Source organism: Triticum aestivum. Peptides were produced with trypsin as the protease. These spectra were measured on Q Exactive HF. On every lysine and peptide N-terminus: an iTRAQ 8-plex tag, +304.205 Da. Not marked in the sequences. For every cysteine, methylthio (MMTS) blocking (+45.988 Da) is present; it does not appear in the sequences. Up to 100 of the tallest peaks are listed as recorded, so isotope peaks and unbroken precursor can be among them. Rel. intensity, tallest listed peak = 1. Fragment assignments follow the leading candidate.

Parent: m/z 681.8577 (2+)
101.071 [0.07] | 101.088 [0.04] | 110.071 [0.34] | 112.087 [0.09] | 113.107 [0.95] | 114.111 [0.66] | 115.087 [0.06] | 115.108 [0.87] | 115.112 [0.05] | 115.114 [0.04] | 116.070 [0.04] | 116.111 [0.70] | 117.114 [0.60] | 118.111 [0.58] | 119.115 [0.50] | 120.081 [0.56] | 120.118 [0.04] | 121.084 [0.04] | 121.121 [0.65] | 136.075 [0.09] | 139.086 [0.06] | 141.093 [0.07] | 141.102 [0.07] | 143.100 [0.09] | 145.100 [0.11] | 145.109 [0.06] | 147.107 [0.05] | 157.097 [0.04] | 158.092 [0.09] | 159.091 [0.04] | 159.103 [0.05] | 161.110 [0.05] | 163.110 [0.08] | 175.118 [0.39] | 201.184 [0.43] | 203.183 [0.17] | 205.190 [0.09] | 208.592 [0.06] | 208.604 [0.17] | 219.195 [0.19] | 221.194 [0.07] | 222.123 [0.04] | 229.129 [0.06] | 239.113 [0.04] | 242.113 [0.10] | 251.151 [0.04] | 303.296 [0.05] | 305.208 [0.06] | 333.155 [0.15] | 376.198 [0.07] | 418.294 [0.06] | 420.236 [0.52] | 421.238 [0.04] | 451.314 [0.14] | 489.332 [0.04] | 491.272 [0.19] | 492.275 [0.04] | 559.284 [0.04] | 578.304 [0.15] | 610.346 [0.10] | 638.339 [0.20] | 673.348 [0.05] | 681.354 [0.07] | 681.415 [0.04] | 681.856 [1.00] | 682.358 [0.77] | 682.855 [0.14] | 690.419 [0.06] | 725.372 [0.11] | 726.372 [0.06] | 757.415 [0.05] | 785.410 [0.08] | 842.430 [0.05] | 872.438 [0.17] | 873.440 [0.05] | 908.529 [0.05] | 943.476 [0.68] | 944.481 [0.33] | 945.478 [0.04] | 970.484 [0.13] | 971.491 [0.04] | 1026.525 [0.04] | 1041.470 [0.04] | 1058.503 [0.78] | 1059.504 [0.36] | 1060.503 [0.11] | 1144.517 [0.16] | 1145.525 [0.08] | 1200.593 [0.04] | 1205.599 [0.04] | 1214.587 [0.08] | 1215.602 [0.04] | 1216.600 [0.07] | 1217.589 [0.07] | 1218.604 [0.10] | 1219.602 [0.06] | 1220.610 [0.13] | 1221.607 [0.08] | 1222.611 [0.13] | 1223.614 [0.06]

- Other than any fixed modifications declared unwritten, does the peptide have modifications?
  None.

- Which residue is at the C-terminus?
  It is arginine (R).

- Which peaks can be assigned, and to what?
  {"175.118": "y1", "578.304": "y5", "725.372": "y6", "872.438": "y7", "943.476": "y8", "420.236": "b1", "491.272": "b2", "638.339": "b3", "785.410": "b4", "842.430": "b5", "970.484": "b6", "158.092": "y1-NH3", "229.129": "y2-NH3", "376.198": "y3-NH3", "610.346": "a3", "757.415": "a4", "673.348": "prec-NH3 2+", "681.856": "prec 2+", "333.155": "FGQ internal", "101.071": "immonium Q", "112.087": "immonium R-NH3", "113.107": "tag reporter", "114.111": "tag reporter", "115.108": "tag reporter", "115.112": "tag reporter", "115.114": "tag reporter", "116.111": "tag reporter", "117.114": "tag reporter", "118.111": "tag reporter", "119.115": "tag reporter", "120.118": "tag reporter", "121.121": "tag reporter", "421.238": "b1 isotope", "492.275": "b2 isotope", "682.358": "prec 2+ isotope", "682.855": "prec 2+ 2nd isotope", "726.372": "y6 isotope", "873.440": "y7 isotope", "944.481": "y8 isotope", "945.478": "y8 2nd isotope", "971.491": "b6 isotope"}

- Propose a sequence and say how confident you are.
  DAFFGQFAR, 0.99

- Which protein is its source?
  Peroxidase (CFC21_020220, A0A9R1E726), residues 312 to 320; the same sequence is also encoded elsewhere (other genes: 1).